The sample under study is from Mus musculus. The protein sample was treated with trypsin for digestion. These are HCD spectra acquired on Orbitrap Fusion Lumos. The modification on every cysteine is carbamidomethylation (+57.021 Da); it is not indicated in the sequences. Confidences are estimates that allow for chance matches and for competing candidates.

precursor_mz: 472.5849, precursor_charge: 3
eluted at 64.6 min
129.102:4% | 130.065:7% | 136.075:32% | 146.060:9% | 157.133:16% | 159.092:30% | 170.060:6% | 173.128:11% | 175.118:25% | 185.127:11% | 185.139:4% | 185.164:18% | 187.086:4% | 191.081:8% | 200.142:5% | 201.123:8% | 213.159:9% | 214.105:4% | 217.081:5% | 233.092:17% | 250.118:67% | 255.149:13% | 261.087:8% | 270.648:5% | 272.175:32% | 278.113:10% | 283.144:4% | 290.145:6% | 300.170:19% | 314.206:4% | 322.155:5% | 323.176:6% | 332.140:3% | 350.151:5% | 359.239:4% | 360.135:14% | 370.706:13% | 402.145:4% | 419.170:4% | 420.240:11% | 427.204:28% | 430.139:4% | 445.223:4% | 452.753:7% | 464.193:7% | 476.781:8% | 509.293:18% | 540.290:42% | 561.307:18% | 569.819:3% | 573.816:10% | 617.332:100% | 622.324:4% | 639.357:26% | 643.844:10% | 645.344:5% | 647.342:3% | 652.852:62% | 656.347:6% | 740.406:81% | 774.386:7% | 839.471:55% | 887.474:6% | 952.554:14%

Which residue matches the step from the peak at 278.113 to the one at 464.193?
Delta = 186.080; match: tryptophan (W) (residue mass 186.079).

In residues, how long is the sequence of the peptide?
Number of residues: 11.

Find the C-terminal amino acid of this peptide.
R = arginine.

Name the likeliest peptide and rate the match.
- NYWLVTVLHDR | very high

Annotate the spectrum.
  136.08 imm(Y)
  159.09 imm(W)
  173.13 internal-VT-CO
  175.12 y1
  185.16 internal-LV-CO
  201.12 internal-VT
  213.16 internal-LV
  214.11 y3++
  250.12 a2
  261.09 b2-NH3
  270.65 y4++
  272.18 internal-WL-CO
  278.11 b2
  290.15 y2
  300.17 internal-WL
  314.21 internal-LVT
  322.16 internal-YW-CO
  350.15 internal-YW
  370.71 y6++
  420.24 y7++
  427.20 y3
  464.19 b3
  476.78 y8++
  540.29 y4
  561.31 y9-NH3++
  569.82 y9++
  622.32 y5-NH3
  639.36 y5
  740.41 y6
  839.47 y7
  952.55 y8

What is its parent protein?
Prolyl-tRNA synthetase associated domain-containing protein 1 (Prorsd1, Q9D820), residues 59 to 69.